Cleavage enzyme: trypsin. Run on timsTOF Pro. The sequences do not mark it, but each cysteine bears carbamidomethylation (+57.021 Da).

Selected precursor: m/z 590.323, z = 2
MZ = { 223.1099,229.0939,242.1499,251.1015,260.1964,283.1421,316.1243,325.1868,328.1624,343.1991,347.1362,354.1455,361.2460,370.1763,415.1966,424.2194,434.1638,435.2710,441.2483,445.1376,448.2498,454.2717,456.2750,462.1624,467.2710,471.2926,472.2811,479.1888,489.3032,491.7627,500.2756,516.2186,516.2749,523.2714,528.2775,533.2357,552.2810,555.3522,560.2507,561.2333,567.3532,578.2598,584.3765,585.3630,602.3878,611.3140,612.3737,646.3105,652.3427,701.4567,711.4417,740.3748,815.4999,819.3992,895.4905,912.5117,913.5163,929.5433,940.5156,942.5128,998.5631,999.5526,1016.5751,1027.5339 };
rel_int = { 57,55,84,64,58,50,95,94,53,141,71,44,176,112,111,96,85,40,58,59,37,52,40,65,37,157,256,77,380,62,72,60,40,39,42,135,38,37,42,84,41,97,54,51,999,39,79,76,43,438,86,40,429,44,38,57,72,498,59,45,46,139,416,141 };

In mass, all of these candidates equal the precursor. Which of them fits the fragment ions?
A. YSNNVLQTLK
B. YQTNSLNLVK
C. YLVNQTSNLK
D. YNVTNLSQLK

Final answer: A, YSNNVLQTLK. The matched b and y ions number 12 for A, 1 for B, 2 for C and 2 for D.

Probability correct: 0.99
Fragment matches: 223.1099 = a2, 229.0939 = internal-NN, 242.1499 = internal-LQ, 251.1015 = b2, 260.1964 = y2, 316.1243 = internal-SNN, 325.1868 = internal-LQT-H2O, 328.1624 = internal-NNV, 343.1991 = internal-LQT, 347.1362 = b3-H2O, 361.2460 = y3, 415.1966 = internal-SNNV, 441.2483 = internal-NNVL, 462.1624 = b4-NH3, 471.2926 = y4-H2O, 472.2811 = y4-NH3, 479.1888 = b4, 489.3032 = y4, 500.2756 = y9-NH3++, 560.2507 = b5-H2O, 561.2333 = b5-NH3, 578.2598 = b5, 584.3765 = y5-H2O, 585.3630 = y5-NH3, 602.3878 = y5, 701.4567 = y6, 815.4999 = y7, 819.3992 = b7, 912.5117 = y8-NH3, 929.5433 = y8, 998.5631 = y9-H2O, 999.5526 = y9-NH3, 1016.5751 = y9